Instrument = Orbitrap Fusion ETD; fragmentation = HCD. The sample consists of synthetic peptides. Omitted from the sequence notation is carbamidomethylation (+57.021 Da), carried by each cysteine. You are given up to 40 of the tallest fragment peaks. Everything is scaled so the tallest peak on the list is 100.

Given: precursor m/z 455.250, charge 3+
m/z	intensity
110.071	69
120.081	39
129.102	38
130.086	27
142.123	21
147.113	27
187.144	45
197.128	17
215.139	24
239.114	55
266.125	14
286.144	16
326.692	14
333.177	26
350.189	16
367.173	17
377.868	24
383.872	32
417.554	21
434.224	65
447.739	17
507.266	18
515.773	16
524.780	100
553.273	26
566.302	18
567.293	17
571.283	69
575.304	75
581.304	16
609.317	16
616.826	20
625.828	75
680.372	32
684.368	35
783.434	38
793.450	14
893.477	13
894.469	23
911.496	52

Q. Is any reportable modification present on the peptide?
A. No modification to report.

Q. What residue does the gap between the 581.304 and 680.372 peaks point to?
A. The spacing comes out at 99.068. That corresponds to valine (V), residue mass 99.068.

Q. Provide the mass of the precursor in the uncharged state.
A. 1362.728 Da. Working: subtract the proton mass 1.00728 from the m/z, then multiply by 3.

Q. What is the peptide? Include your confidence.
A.
  LTTHQVIHTGEK (very high)

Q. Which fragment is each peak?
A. 110.071 is imm. H, 129.102 is y1-18, 130.086 is y1-17, 147.113 is y1, 187.144 is a2, 197.128 is b2-18, 215.139 is b2, 239.114 is TH internal, 266.125 is HQ internal, 286.144 is y5^2, 333.177 is y3, 350.189 is y9^3, 367.173 is THQ internal, 383.872 is y10^3, 417.554 is y11^3, 434.224 is y4, 447.739 is y8-17^2, 515.773 is y9-18^2, 524.780 is y9^2, 553.273 is y5-18, 566.302 is y10-18^2, 571.283 is y5, 575.304 is y10^2, 581.304 is b5, 609.317 is b11^2, 616.826 is y11-18^2, 625.828 is y11^2, 680.372 is b6, 684.368 is y6, 783.434 is y7, 793.450 is b7, 893.477 is y8-18, 894.469 is y8-17, 911.496 is y8